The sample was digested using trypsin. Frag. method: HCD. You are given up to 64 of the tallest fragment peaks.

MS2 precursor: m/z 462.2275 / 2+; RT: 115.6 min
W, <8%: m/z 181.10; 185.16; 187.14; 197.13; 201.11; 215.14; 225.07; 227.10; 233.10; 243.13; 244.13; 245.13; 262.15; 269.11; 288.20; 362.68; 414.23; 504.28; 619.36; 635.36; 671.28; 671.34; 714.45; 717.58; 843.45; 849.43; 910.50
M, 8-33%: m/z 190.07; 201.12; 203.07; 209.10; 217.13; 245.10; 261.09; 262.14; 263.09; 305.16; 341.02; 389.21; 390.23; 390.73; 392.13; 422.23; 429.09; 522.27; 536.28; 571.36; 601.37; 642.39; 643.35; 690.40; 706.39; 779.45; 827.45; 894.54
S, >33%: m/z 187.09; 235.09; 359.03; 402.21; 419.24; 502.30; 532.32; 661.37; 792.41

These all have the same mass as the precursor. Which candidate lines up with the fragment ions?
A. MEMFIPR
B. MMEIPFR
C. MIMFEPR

It's B: MMEIPFR. A count of matched b and y ions gives 4 for A, 6 for B and 2 for C.

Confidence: 0.99
Fragment assignments:
235.09	a2
263.09	b2
305.16	y2-NH3
392.13	b3
402.21	y3-NH3
419.24	y3
532.32	y4
643.35	y5-H2O
661.37	y5
792.41	y6
Probable co-eluting peptide: NWKPM[Oxidation]IVIVDR/3 at m/z 462.92, with y3 389.21, y4 502.30, y5 601.37, y6 714.45